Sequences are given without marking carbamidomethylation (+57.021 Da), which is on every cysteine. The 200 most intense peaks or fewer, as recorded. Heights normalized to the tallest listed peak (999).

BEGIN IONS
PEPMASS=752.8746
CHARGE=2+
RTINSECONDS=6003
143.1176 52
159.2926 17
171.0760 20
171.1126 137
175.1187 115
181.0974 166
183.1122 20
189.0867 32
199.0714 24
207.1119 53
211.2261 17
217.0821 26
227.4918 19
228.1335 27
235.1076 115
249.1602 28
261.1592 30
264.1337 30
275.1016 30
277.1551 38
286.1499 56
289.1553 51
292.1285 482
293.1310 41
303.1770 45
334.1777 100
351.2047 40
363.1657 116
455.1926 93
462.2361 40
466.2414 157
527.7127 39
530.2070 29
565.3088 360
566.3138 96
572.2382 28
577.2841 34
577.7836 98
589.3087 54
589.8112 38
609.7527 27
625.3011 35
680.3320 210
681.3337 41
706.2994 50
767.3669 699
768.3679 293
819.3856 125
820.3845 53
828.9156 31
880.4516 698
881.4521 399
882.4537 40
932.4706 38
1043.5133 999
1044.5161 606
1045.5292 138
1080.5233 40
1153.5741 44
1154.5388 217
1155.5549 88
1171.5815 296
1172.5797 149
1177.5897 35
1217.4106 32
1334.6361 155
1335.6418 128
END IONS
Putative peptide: VAYQYLSDVYQR (very high)
Chemical formula: C69H101N17O21
Calculated mass: 1503.7358 Da
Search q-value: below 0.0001
Peak annotations:
m/z 175.1187: y1+ +R
m/z 303.1770: y2+ +Q
m/z 466.2414: y3+ +Y
m/z 565.3088: y4+ +V
m/z 680.3320: y5+ +D
m/z 767.3669: y6+ +S
m/z 880.4516: y7+ +L
m/z 1043.5133: y8+ +Y
m/z 1171.5815: y9+ +Q
m/z 1334.6361: y10+ +Y
m/z 171.1126: b2+ +VA
m/z 334.1777: b3+ +Y
m/z 462.2361: b4+ +Q
m/z 625.3011: b5+ +Y
m/z 286.1499: y2-NH3+
m/z 1154.5388: y9-NH3+
m/z 577.2841: y9-H2O++
m/z 143.1176: a2+
m/z 207.1119: internal AY-CO
m/z 235.1076: internal AY
m/z 249.1602: internal YL-CO
m/z 264.1337: internal YQ-CO
m/z 277.1551: internal YL
m/z 292.1285: internal YQ
m/z 363.1657: internal AYQ
m/z 455.1926: internal YQY
m/z 293.1310: internal YQ isotope
m/z 566.3138: y4+ isotope
m/z 681.3337: y5+ isotope
m/z 768.3679: y6+ isotope
m/z 881.4521: y7+ isotope
m/z 882.4537: y7+ 2nd isotope
m/z 1044.5161: y8+ isotope
m/z 1172.5797: y9+ isotope
m/z 1335.6418: y10+ isotope

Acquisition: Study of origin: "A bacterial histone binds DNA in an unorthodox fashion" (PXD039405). Experimental condition: organism: Bdellovibrio bacteriovorus; material: cells; extract: whole cell extract; method: Q Exactive, HCD, 120 min gradient. Protease for the digest: trypsin. These are HCD spectra.